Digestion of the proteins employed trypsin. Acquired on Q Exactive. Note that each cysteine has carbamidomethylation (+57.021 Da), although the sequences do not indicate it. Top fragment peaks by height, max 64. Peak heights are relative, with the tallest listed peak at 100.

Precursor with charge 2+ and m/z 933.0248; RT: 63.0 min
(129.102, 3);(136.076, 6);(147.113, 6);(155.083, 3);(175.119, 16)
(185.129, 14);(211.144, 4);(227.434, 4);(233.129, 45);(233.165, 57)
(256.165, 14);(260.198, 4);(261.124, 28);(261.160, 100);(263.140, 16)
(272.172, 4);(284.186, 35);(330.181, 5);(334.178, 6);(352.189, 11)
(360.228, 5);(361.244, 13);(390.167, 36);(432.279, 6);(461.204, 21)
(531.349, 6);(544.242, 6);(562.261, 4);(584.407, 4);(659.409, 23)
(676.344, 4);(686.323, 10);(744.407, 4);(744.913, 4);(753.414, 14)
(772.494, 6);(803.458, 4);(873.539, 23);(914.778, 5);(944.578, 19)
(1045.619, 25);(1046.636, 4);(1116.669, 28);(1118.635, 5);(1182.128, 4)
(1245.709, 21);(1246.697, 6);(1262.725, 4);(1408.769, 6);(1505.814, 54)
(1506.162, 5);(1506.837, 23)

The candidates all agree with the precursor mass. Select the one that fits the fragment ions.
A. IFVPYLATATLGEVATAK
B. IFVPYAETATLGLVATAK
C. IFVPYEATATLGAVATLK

Choose C, IFVPYEATATLGAVATLK. Counting the matched b and y ions gives 7 for A, 12 for B and 17 for C.

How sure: 99%
Assignments: b2 (261.160), a2 (233.165), y15 (1505.814), internal-PY-CO (233.129), internal-PYE (390.167), internal-PY (261.124), y12 (1116.669), y11 (1045.619), y7 (659.409), y9 (873.539), internal-PYEA (461.204), y13 (1245.709), y10 (944.578), y15++ (753.414), y3 (361.244), imm. Y (136.076), y14 (1408.769), y8 (772.494), y5 (531.349), y4 (432.279), y1 (147.113), b3 (360.228), y15-H2O++ isotope (744.913), y15-H2O++ (744.407), y2 (260.198), y1-H2O (129.102)